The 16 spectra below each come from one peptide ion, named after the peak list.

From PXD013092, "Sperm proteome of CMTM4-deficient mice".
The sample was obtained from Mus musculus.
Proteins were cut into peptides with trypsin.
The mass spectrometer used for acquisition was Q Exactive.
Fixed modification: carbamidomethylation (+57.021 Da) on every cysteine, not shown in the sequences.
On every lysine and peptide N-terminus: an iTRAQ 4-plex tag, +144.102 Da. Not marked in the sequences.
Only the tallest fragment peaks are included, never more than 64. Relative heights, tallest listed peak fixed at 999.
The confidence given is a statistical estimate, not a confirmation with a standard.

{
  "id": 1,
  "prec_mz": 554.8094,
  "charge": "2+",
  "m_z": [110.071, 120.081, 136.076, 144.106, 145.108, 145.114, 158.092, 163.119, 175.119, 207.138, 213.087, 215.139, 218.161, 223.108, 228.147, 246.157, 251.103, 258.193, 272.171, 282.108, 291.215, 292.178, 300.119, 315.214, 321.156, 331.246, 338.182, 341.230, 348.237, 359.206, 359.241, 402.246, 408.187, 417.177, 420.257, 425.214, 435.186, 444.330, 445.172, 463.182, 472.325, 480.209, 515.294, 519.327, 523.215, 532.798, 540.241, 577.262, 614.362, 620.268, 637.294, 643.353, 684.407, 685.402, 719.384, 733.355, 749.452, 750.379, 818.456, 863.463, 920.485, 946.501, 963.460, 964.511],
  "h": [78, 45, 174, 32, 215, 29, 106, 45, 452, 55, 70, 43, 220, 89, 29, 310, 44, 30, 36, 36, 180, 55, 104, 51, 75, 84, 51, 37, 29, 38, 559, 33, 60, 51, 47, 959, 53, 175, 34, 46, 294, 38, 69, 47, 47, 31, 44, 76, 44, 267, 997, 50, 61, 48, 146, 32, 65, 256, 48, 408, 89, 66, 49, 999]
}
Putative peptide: TLIPDSYR
Posterior probability: 99%
Calculated monoisotopic mass: 1107.6046 Da
Peak identities:
ion	m/z
y1 +R	175.12
y2 +Y	338.18
y3 +S	425.21
y4 +D	540.24
y5 +P	637.29
y6 +I	750.38
y7 +L	863.46
b1 +T	246.16
b2 +L	359.24
b3 +I	472.33
b5 +PD	684.41
y1-NH3	158.09
y2-NH3	321.16
y3-NH3	408.19
y4-NH3	523.22
y5-NH3	620.27
y6-NH3	733.36
b2-H2O	341.23
a1	218.16
a2	331.25
a3	444.33
internal PD	213.09
internal SY-CO	223.11
internal SY	251.10
internal PDS-H2O	282.11
internal PDS	300.12
internal PDSY	463.18
Y immonium	136.08
cleaved tag	145.11

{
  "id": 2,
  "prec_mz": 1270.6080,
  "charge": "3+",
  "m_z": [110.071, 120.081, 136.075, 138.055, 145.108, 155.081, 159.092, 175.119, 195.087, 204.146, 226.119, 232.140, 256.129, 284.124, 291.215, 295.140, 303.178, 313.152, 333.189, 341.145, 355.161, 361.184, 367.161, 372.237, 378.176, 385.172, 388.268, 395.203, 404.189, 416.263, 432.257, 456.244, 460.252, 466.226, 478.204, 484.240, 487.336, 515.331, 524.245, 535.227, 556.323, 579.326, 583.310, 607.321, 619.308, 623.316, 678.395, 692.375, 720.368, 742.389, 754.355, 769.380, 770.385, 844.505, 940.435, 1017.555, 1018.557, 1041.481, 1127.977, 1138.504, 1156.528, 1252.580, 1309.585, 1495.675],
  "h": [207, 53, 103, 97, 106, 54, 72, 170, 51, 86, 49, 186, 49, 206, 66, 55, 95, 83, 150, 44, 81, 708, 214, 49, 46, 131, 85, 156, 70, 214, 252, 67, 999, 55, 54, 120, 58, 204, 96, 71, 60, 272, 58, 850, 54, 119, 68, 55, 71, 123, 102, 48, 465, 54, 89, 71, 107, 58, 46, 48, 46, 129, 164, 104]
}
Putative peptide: SEVFYPGETVVHGPGEATALEWGPNTWMVEYGR
Posterior probability: 90%
Calculated monoisotopic mass: 3808.7953 Da
Peak identities:
ion	m/z
y1 +R	175.12
y3 +YG	395.20
y4 +E	524.25
y5 +V	623.32
y6 +M	754.36
y7 +W	940.44
y8 +T	1041.48
y10 +PN	1252.58
y12 +WG	1495.68
b1 +S	232.14
b2 +E	361.18
b3 +V	460.25
b4 +F	607.32
b5 +Y	770.39
y3-NH3	378.18
y9-NH3	1138.50
a1	204.15
a2	333.19
a3	432.26
a4	579.33
a5	742.39
internal PG	155.08
internal HG	195.09
internal PGE	284.12
internal PNT-H2O	295.14
internal PNT	313.15
internal GPGE	341.15
internal PGEA	355.16
internal PGET	385.17
internal PGETV	484.24
internal PGETVV	583.31
H immonium	110.07
F immonium	120.08
Y immonium	136.08
W immonium	159.09
cleaved tag	145.11

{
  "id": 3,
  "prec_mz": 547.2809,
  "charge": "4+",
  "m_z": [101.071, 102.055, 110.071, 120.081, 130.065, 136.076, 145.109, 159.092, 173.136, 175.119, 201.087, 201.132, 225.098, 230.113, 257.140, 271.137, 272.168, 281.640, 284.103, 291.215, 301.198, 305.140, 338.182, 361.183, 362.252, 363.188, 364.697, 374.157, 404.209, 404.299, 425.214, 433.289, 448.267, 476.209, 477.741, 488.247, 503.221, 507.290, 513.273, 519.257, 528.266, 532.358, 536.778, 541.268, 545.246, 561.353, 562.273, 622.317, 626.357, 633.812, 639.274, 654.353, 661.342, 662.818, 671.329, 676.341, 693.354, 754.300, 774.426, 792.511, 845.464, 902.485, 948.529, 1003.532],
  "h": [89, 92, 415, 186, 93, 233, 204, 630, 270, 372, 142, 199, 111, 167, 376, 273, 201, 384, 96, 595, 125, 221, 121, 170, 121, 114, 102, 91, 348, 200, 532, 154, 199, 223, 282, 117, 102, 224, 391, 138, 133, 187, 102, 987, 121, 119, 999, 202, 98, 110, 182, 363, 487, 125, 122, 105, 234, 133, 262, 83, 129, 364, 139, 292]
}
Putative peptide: CVHIWNTQTGALVHSYR
Posterior probability: 99%
Calculated monoisotopic mass: 2185.0973 Da
Peak identities:
ion	m/z
y1 +R	175.12
y2 +Y	338.18
y3 +S	425.21
y4 +H	562.27
y4++	281.64
y5 +V	661.34
y6 +L	774.43
y7 +A	845.46
y8 +G	902.49
y9 +T	1003.53
b1 +C	305.14
b2 +V	404.21
b3 +H	541.27
b3++	271.14
b4 +I	654.35
b6++ +WN	477.74
b7++ +T	528.27
b10++ +QTG	671.33
y4-NH3	545.25
b7-H2O++	519.26
b9-H2O++	633.81
b10-NH3++	662.82
a3	513.27
a4	626.36
internal HS	225.10
internal TQ	230.11
Q immonium	101.07
H immonium	110.07
Y immonium	136.08
W immonium	159.09
cleaved tag	145.11

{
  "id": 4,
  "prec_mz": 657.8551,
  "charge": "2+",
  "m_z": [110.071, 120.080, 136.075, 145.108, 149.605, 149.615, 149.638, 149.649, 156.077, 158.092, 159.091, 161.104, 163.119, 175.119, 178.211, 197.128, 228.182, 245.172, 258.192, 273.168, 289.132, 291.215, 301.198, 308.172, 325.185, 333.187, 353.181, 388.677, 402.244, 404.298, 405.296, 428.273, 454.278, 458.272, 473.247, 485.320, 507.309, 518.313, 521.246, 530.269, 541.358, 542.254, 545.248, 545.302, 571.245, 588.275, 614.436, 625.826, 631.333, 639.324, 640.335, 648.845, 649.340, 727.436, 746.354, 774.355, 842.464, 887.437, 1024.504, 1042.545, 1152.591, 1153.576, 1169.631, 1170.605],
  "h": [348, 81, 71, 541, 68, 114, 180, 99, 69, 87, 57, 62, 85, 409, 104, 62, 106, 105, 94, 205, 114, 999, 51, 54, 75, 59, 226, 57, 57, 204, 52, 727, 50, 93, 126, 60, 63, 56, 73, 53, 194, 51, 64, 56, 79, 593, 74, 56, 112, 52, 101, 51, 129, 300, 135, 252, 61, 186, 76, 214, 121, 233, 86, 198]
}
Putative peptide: QAEDWLHK
Posterior probability: 99%
Calculated monoisotopic mass: 1313.6972 Da
Peak identities:
ion	m/z
y1 +K	291.22
y2 +H	428.27
y3 +L	541.36
y4 +W	727.44
y5 +D	842.46
y7 +AE	1042.55
b1 +Q	273.17
b3 +AE	473.25
b4 +D	588.28
b5 +W	774.36
b6 +L	887.44
b7 +H	1024.50
b4-NH3	571.25
a1	245.17
a5	746.35
precursor-H2O++	648.85
precursor-NH3++	649.34
H immonium	110.07
W immonium	159.09
cleaved tag	145.11

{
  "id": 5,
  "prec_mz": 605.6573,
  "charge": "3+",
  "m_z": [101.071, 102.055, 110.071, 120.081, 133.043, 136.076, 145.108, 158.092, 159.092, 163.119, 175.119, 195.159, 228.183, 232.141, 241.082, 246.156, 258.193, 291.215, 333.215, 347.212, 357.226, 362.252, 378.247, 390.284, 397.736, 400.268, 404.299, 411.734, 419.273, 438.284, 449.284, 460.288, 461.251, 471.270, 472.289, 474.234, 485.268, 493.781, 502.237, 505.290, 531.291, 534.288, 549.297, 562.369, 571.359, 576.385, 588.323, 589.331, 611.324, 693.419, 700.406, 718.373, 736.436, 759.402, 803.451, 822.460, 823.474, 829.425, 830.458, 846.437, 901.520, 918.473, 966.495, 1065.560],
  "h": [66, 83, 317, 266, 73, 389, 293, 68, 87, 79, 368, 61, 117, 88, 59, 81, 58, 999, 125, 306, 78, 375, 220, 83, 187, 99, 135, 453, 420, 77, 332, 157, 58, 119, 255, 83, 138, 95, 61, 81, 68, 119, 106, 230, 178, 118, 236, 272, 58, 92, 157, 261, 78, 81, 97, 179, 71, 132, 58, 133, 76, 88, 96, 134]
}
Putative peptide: KFEEFQEELTAR
Posterior probability: 99%
Calculated monoisotopic mass: 1813.9454 Da
Peak identities:
ion	m/z
y1 +R	175.12
y2 +A	246.16
y4 +LT	460.29
y5 +E	589.33
y6 +E	718.37
y7 +Q	846.44
b3 +KFE	693.42
b3++	347.21
b4 +E	822.46
b4++	411.73
b5++ +F	485.27
b6++ +Q	549.30
y1-NH3	158.09
Q immonium	101.07
E immonium	102.06
F immonium	120.08
cleaved tag	145.11

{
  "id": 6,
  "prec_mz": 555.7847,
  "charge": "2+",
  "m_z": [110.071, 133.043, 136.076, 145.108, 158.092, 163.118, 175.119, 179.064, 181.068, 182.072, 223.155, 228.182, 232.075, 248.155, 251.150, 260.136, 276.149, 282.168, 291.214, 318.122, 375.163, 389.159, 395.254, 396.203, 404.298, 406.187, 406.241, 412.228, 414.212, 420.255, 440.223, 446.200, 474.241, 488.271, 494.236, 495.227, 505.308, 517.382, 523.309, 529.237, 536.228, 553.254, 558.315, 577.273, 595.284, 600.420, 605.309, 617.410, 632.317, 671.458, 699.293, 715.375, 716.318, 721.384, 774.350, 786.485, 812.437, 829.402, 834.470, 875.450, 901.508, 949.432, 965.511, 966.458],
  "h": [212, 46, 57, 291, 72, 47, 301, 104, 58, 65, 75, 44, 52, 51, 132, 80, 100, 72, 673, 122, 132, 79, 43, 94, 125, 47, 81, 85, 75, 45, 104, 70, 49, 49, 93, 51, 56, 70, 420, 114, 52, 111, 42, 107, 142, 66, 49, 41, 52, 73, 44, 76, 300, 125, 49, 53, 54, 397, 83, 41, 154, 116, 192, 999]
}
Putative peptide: HLYFACR
Posterior probability: 99%
Calculated monoisotopic mass: 1109.5562 Da
Peak identities:
ion	m/z
y1 +R	175.12
y3 +AC	406.19
y4 +F	553.25
y5 +Y	716.32
y6 +L	829.40
b1 +H	282.17
b2 +L	395.25
b3 +Y	558.32
y1-NH3	158.09
y2-NH3	318.12
y3-NH3	389.16
y4-NH3	536.23
y5-NH3	699.29
H immonium	110.07
C(cam) immonium	133.04
Y immonium	136.08
cleaved tag	145.11

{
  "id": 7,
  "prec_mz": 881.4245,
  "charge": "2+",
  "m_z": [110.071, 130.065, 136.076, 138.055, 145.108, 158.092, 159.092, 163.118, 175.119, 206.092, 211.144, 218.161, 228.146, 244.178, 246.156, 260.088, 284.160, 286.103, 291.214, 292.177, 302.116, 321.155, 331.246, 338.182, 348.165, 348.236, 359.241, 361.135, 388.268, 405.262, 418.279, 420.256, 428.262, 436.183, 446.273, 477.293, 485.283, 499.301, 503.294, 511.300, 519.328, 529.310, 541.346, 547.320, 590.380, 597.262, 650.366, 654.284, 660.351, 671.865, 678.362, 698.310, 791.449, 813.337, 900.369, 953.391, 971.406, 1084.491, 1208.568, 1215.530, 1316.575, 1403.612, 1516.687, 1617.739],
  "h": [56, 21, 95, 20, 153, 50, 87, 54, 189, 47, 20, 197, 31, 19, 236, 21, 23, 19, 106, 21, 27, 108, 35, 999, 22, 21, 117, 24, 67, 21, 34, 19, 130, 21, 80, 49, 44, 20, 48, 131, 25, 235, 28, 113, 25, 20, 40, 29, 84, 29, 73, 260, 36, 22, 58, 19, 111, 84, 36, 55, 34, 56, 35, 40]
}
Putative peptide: TLSTMIASDTSGDYR
Posterior probability: 99%
Calculated monoisotopic mass: 1760.8373 Da
Peak identities:
ion	m/z
y1 +R	175.12
y2 +Y	338.18
y5 +SGD	597.26
y6 +T	698.31
y7 +D	813.34
y8 +S	900.37
y9 +A	971.41
y10 +I	1084.49
y11 +M	1215.53
y12 +T	1316.58
y13 +S	1403.61
y14 +L	1516.69
b1 +T	246.16
b2 +L	359.24
b3 +S	446.27
b4 +T	547.32
b5 +M	678.36
b6 +I	791.45
y1-NH3	158.09
y2-NH3	321.16
y3-NH3	436.18
y9-H2O	953.39
b3-H2O	428.26
b4-H2O	529.31
b5-H2O	660.35
a1	218.16
a2	331.25
a3	418.28
a4	519.33
a5	650.37
internal SGD	260.09
internal DTSG	361.14
Y immonium	136.08
cleaved tag	145.11

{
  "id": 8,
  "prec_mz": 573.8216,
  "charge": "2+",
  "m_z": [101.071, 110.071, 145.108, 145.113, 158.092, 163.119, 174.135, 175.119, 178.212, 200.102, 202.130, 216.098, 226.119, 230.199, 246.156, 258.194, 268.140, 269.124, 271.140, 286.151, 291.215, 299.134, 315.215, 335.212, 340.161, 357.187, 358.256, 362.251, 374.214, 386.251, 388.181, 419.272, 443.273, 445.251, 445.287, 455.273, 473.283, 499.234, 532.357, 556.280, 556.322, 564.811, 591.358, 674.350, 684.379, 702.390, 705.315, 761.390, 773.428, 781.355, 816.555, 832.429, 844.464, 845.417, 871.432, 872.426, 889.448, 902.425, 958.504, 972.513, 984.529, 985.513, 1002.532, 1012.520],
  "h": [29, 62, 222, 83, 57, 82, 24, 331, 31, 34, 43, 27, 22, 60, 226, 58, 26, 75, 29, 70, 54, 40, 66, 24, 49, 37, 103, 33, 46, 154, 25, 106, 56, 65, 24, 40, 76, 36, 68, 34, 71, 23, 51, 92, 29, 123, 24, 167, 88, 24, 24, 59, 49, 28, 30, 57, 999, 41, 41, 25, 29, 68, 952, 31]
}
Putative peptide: IGASTQAAQR
Posterior probability: 99%
Calculated monoisotopic mass: 1145.6275 Da
Peak identities:
ion	m/z
y1 +R	175.12
y3 +AQ	374.21
y4 +A	445.25
y7 +STQ	761.39
y8 +A	832.43
y9 +G	889.45
b1 +I	258.19
b2 +G	315.22
b3 +A	386.25
b4 +S	473.28
b6 +TQ	702.39
b7 +A	773.43
b8 +A	844.46
y1-NH3	158.09
y2-NH3	286.15
y3-NH3	357.19
y5-NH3	556.28
y9-H2O	871.43
y9-NH3	872.43
b4-H2O	455.27
b5-H2O	556.32
b6-H2O	684.38
a1	230.20
a3	358.26
a4	445.29
precursor-H2O++	564.81
internal QA	200.10
internal GAS	216.10
internal QAA	271.14
internal ASTQ	388.18
Q immonium	101.07
cleaved tag	145.11

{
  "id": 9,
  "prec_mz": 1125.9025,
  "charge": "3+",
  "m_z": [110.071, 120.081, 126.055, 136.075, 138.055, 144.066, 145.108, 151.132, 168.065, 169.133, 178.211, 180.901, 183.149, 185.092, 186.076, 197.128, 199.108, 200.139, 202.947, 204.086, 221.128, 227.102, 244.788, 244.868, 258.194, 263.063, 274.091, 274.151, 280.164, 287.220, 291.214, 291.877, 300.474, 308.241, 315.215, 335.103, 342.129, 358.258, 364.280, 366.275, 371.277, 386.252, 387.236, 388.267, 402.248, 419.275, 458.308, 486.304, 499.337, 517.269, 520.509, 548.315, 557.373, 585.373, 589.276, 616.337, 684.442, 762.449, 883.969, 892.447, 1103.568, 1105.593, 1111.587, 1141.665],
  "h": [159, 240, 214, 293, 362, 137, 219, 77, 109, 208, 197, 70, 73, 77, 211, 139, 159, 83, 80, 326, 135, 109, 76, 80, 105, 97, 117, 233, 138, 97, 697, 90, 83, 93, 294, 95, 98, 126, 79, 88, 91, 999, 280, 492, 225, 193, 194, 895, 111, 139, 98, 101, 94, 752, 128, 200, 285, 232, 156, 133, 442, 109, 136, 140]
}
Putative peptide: ELVVVYGTTENSPVTFMNFPEDTLEQK
Posterior probability: 90%
Calculated monoisotopic mass: 3374.6836 Da
Peak identities:
ion	m/z
y1 +K	291.21
y2 +Q	419.28
y3 +E	548.32
y5 +TL	762.45
y8 +PED	1103.57
b1 +E	274.15
b2 +L	387.24
b3 +V	486.30
b4 +V	585.37
b5 +V	684.44
y2-NH3	402.25
a3	458.31
internal PED	342.13
F immonium	120.08
Y immonium	136.08
cleaved tag	145.11

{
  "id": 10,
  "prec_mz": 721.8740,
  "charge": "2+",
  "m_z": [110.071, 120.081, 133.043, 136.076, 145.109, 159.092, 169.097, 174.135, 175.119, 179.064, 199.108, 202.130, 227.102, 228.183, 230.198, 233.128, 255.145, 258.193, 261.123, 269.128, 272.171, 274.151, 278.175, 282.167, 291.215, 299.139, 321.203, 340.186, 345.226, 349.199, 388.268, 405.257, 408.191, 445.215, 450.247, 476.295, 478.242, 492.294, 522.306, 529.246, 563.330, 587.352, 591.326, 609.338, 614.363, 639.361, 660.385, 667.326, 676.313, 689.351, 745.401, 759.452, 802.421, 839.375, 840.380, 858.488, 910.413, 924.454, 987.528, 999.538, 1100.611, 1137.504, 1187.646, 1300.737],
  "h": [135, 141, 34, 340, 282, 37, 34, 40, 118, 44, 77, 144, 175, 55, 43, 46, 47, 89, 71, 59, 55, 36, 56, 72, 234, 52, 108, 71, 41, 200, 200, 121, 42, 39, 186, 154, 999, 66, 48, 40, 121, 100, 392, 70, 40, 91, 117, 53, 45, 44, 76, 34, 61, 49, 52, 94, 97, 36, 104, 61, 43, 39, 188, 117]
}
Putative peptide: LDFAENSSGSK
Posterior probability: 95%
Calculated monoisotopic mass: 1441.7293 Da
Peak identities:
ion	m/z
y1 +K	291.22
y4 +SGS	522.31
y5 +S	609.34
b1 +L	258.19
b4 +DFA	591.33
a1	230.20
a2	345.23
a3	492.29
a4	563.33
F immonium	120.08
cleaved tag	145.11

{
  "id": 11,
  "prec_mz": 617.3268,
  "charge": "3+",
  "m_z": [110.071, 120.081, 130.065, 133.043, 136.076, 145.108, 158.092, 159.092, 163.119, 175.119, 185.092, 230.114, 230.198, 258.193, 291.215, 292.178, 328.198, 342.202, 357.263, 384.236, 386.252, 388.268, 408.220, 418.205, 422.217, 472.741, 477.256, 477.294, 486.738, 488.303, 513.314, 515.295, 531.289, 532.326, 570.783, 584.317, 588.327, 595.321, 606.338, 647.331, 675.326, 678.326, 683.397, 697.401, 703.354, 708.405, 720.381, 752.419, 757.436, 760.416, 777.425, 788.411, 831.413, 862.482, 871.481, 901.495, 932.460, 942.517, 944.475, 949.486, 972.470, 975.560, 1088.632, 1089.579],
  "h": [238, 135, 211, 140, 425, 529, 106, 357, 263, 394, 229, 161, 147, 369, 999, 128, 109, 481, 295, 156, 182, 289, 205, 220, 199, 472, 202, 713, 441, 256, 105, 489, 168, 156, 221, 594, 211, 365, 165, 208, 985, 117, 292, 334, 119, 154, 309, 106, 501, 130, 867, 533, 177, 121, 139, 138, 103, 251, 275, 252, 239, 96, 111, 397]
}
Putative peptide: LQECIITQNEWK
Posterior probability: 99%
Calculated monoisotopic mass: 1848.9648 Da
Peak identities:
ion	m/z
y1 +K	291.22
y2 +W	477.29
y3 +E	606.34
y4 +N	720.38
y6 +TQ	949.49
y8++ +II	588.33
b1 +L	258.19
b2 +Q	386.25
b3 +E	515.30
b4 +C	675.33
b5 +I	788.41
b6 +I	901.50
y4-NH3	703.35
y5-NH3	831.41
y6-NH3	932.46
a1	230.20
a4	647.33
a5	760.42
C(cam) immonium	133.04
W immonium	159.09
cleaved tag	145.11

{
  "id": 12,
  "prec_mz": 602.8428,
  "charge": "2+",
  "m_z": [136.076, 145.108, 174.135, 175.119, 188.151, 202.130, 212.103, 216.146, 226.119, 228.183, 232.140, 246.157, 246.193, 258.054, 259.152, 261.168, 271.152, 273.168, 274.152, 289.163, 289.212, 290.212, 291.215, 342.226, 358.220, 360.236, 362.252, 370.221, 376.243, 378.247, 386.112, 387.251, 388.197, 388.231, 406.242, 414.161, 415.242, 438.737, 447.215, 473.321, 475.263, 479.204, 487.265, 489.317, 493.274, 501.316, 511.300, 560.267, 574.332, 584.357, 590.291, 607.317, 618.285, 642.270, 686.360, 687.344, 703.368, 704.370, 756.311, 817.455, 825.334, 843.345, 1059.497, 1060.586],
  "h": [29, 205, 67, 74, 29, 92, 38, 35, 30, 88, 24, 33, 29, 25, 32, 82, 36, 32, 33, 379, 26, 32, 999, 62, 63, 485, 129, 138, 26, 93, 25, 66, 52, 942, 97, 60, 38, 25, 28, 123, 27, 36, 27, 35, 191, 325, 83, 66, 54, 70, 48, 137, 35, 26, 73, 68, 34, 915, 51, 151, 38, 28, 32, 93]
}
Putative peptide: GSVLPNSDK
Posterior probability: 99%
Calculated monoisotopic mass: 1203.6703 Da
Peak identities:
ion	m/z
y1 +K	291.22
y2 +D	406.24
y3 +S	493.27
y4 +N	607.32
y5 +P	704.37
y6 +L	817.46
b1 +G	202.13
b2 +S	289.16
b3 +V	388.23
b4 +L	501.32
y3-H2O	475.26
y4-NH3	590.29
y5-H2O	686.36
y5-NH3	687.34
b2-H2O	271.15
b3-H2O	370.22
a1	174.14
a2	261.17
a3	360.24
a4	473.32
internal PN	212.10
internal PNSD	414.16
cleaved tag	145.11

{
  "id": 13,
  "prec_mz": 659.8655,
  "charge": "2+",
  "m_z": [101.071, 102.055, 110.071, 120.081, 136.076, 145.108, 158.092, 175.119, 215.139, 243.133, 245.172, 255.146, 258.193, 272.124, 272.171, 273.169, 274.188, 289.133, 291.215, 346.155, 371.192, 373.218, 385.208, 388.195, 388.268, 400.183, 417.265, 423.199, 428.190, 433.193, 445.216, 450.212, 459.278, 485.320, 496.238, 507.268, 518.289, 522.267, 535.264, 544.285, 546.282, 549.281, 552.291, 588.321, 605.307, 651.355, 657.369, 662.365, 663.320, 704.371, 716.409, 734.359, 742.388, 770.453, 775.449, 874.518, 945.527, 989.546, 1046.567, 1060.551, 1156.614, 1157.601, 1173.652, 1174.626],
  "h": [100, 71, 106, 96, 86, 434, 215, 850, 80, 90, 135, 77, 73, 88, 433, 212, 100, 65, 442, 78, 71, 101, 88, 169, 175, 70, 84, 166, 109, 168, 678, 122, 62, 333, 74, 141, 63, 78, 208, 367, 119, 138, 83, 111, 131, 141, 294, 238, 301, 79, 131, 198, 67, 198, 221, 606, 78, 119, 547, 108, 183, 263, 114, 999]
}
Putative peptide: QGDVILVSGMR
Posterior probability: 99%
Calculated monoisotopic mass: 1317.7197 Da
Peak identities:
ion	m/z
y1 +R	175.12
y4 +SGM	450.21
y5 +V	549.28
y6 +L	662.37
y7 +I	775.45
y8 +V	874.52
y9 +D	989.55
y10 +G	1046.57
b1 +Q	273.17
b3 +GD	445.22
b4 +V	544.29
b5 +I	657.37
b6 +L	770.45
y1-NH3	158.09
y2-NH3	289.13
y3-NH3	346.16
b3-NH3	428.19
a1	245.17
precursor-NH3++	651.36
internal GDV	272.12
internal GDVI	385.21
Q immonium	101.07
cleaved tag	145.11

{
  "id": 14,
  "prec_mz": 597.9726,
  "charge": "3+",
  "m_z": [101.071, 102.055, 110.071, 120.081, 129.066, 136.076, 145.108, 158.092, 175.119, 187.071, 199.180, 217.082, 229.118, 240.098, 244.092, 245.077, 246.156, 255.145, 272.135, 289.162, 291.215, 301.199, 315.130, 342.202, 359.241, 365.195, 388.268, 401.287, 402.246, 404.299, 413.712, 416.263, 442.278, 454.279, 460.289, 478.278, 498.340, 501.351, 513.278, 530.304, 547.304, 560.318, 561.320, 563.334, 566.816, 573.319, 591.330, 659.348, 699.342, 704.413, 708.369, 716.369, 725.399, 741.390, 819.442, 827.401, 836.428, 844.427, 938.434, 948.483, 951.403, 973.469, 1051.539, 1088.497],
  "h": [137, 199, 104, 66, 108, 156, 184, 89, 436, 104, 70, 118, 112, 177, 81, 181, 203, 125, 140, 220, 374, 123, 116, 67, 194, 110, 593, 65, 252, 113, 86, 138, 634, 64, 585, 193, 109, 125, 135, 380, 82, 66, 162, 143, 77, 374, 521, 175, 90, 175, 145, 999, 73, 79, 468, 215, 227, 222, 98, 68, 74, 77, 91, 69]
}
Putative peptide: TITMLDEQGEQLNR
Posterior probability: 99%
Calculated monoisotopic mass: 1790.8954 Da
Peak identities:
ion	m/z
y1 +R	175.12
y2 +N	289.16
y3 +L	402.25
y4 +Q	530.30
y5 +E	659.35
y6 +G	716.37
y7 +Q	844.43
y8 +E	973.47
y9 +D	1088.50
b1 +T	246.16
b2 +I	359.24
b3 +T	460.29
b4 +M	591.33
b5 +L	704.41
b6 +D	819.44
b7 +E	948.48
y1-NH3	158.09
y2-NH3	272.14
y4-NH3	513.28
y6-NH3	699.34
y7-NH3	827.40
y7-H2O++	413.71
b3-H2O	442.28
b4-H2O	573.32
a4	563.33
internal GE	187.07
internal DE-CO	217.08
internal LD	229.12
internal DE	245.08
internal EQG	315.13
Q immonium	101.07
E immonium	102.06
cleaved tag	145.11

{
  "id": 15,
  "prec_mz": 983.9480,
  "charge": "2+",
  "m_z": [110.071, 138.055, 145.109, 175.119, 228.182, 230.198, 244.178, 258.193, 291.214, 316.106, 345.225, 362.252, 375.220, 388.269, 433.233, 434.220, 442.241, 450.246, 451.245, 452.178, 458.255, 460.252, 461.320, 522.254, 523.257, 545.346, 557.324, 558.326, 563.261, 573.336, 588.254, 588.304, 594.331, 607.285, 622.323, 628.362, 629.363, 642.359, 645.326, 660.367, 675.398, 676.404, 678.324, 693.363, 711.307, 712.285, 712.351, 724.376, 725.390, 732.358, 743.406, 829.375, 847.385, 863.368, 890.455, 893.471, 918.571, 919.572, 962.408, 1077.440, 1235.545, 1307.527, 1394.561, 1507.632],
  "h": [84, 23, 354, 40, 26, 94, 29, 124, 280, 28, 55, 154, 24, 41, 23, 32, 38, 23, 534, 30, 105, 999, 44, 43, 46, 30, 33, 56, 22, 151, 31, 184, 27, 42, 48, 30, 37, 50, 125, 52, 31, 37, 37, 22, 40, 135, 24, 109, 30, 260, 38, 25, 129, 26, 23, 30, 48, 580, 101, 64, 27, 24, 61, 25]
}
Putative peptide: LSDLSTEDDDSGHCK
Posterior probability: 99%
Calculated monoisotopic mass: 1965.8829 Da
Peak identities:
ion	m/z
y1 +K	291.21
y2 +C	451.25
y3 +H	588.30
y4 +G	645.33
y5 +S	732.36
y6 +D	847.39
y7 +D	962.41
y8 +D	1077.44
y10 +TE	1307.53
y11 +S	1394.56
y12 +L	1507.63
b1 +L	258.19
b2 +S	345.23
b3 +D	460.25
b4 +L	573.34
b5 +S	660.37
b7 +TE	890.46
b10 +DDD	1235.55
y2-H2O	433.23
y2-NH3	434.22
y6-H2O	829.38
b3-H2O	442.24
b5-H2O	642.36
b6-H2O	743.41
a1	230.20
H immonium	110.07
cleaved tag	145.11

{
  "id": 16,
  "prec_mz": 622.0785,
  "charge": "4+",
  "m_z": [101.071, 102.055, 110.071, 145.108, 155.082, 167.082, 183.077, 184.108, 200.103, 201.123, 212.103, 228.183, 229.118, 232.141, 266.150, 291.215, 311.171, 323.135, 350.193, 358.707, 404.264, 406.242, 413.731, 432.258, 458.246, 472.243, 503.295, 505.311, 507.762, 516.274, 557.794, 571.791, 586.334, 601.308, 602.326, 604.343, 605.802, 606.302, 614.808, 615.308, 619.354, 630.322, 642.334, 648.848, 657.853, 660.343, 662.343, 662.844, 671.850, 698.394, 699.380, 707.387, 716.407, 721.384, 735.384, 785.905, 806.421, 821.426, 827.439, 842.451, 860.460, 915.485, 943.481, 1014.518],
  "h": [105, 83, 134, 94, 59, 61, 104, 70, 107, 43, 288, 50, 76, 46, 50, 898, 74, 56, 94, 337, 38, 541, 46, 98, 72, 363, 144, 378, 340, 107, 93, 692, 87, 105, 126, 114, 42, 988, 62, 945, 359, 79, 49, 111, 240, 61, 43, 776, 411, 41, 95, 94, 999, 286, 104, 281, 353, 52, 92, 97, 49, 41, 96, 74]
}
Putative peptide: SSLATMAHAQSLVEAQPNVDK
Posterior probability: 99%
Calculated monoisotopic mass: 2484.2886 Da
Peak identities:
ion	m/z
y1 +K	291.22
y2 +D	406.24
y3 +V	505.31
y4 +N	619.35
y5 +P	716.41
y5++	358.71
b1 +S	232.14
b3 +SL	432.26
b4 +A	503.30
b5 +T	604.34
b6 +M	735.38
b7 +A	806.42
b8 +H	943.48
b8++	472.24
b9 +A	1014.52
b9++	507.76
b10++ +Q	571.79
b11++ +S	615.31
b12++ +L	671.85
b13++ +V	721.38
b14++ +E	785.91
b15++ +A	821.43
y4-NH3	602.33
y5-H2O	698.39
y5-NH3	699.38
y5-NH3++	350.19
y6-NH3	827.44
y6-H2O++	413.73
b5-H2O	586.33
b11-H2O++	606.30
b12-H2O++	662.84
a3	404.26
a6	707.39
a8	915.49
internal PN-CO	184.11
internal AQ	200.10
internal SL	201.12
internal PN	212.10
internal VE	229.12
internal PNV	311.17
Q immonium	101.07
E immonium	102.06
H immonium	110.07
cleaved tag	145.11